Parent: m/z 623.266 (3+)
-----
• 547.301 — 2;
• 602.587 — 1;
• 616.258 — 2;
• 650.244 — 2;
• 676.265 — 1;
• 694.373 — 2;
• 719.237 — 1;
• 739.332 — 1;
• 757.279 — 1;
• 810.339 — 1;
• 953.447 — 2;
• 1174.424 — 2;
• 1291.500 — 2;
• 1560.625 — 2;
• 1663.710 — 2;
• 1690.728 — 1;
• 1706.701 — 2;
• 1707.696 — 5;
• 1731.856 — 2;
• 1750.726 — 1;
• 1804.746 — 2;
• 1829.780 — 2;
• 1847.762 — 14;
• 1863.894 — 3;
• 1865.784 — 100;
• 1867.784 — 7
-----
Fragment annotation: y5 = 547.301; y6 +F = 694.373; y9 +SGD = 953.447; y12^2 +VC(cam)D(al) = 676.265; b12 = 1174.424; prec = 1867.784
Rank 1: ASGTTVVC(cam)DSGDFATIDK plus an aluminium ion in place of three protons (+23.958 Da), site not determined
Assignment confidence: about even

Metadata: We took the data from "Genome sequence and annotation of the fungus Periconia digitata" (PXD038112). The sample was prepared from Periconia digitata. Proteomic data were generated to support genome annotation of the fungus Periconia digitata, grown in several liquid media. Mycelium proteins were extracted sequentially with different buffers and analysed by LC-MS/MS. Recorded for this sample: strain: Y3 (CNCM I-4278); material: mycelium. The digesting enzyme was trypsin. Data acquired on timsTOF Pro.